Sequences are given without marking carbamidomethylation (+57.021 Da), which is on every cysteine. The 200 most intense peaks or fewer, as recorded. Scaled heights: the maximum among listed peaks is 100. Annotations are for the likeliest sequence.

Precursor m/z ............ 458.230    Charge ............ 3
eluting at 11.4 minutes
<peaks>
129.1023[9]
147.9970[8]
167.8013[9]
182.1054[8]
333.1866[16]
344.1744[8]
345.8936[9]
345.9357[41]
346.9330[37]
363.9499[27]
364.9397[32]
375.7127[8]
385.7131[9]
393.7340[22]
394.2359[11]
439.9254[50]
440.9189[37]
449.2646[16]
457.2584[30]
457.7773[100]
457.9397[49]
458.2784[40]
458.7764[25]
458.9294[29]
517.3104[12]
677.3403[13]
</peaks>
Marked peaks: 333.1866 (y3 +GTR), 517.3104 (y5 +AL), 677.3403 (y6 +C)
Top candidate: NKAHASSCALGTR, strong, 90%
Backbone bonds with an ion: 3 of 12
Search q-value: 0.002
Protein match: Lactococcin 972 family bacteriocin (BATR1942_20265, A0ABN3ZK52)
Position in protein: 83-95
Neutral mass: 1371.668 Da
Stretches of unproven order: N1-S7, A9-L10, G11-R13

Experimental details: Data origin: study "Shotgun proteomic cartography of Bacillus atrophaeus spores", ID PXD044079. Taxon: Bacillus atrophaeus ATCC 9372. The sample: strain: ATCC 9372; material: spores; extract: SDS-PAGE single band, trypsin digest. Proteins were cut into peptides with trypsin. Mass spectrometer used: Q Exactive HF.